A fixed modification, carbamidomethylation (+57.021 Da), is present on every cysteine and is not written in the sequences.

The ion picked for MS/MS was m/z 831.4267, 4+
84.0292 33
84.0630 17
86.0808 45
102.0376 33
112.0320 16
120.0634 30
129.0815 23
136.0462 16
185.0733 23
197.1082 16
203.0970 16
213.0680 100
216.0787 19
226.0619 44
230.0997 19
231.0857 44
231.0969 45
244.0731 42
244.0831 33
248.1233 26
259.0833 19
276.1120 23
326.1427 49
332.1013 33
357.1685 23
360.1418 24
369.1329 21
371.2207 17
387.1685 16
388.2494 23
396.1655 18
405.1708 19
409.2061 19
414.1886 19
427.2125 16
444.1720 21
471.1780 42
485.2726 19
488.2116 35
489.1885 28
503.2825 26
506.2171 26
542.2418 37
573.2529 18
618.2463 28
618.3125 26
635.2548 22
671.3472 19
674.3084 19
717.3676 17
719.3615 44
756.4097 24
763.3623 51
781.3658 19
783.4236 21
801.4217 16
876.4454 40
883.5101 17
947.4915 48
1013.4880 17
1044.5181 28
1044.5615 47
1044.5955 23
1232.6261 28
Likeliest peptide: QFETFQILNEKGEVVNEAAMPDLTDDQLK [fairly confident]
Formula: C145H228N36O51S
Theoretical neutral mass: 3321.6075 Da
Mass error: +21.1 ppm
Matched intensity: 17%
Backbone bonds with an ion: 8 of 28
Species: Bacillus subtilis
Observed mass: 3321.678 Da
Annotated peaks: y3 at 388.2494; y4 at 503.2825; y5 at 618.3125; y6 at 719.3615; y9 at 1044.5181; b3 at 405.1708; b4 at 506.2171; b6 at 781.3658; y4-H2O at 485.2726; b3-H2O at 387.1685; b4-H2O at 488.2116; b4-NH3 at 489.1885

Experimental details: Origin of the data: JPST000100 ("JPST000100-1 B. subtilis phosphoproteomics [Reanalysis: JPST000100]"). The sample material stems from Bacillus subtilis. The sample: extract: phosphopeptide enrichment. The protein sample was treated with trypsin for digestion. Instrument for these spectra: TripleTOF 5600.